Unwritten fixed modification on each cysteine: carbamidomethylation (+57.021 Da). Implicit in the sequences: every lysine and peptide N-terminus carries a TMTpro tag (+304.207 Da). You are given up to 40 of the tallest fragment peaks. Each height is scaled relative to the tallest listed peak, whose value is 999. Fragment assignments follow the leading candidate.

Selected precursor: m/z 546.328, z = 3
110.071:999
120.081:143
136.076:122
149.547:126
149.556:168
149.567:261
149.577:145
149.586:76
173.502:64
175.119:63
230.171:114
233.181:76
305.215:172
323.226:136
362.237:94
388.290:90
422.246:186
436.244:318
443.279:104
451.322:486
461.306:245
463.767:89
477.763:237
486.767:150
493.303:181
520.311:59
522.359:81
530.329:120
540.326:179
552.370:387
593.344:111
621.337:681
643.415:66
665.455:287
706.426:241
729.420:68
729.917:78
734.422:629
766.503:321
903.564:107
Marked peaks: y1 +K at 451.322, y2 +T at 552.370, y3 +L at 665.455, y4 +T at 766.503, y5 +H at 903.564, b1 +G at 362.237, b2 +V at 461.306, b3 +C at 621.337, b4 +I at 734.422, b5++ +H at 436.244, b6++ +T at 486.767, y5-H2O++ at 443.279, b6-H2O++ at 477.763, a3 at 593.344, a4 at 706.426, precursor-H2O+++ at 540.326, immonium H at 110.071, whole tag at 305.215
Match: GVCIHTLTK
Estimated probability: 0.99
Mods: only the fixed ones | Backbone bonds with an ion: 8 of 8 | Source protein: F-box-like/WD repeat-containing protein TBL1X (Tbl1x, Q9QXE7) | Residues: 445-453 | Species: Mus musculus | Residues whose order the peaks leave open: none

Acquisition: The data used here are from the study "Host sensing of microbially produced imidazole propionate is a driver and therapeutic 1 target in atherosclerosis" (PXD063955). The material is from Mus musculus. Enzyme used for proteolysis: trypsin. Spectra from Orbitrap Fusion, fragmentation method HCD.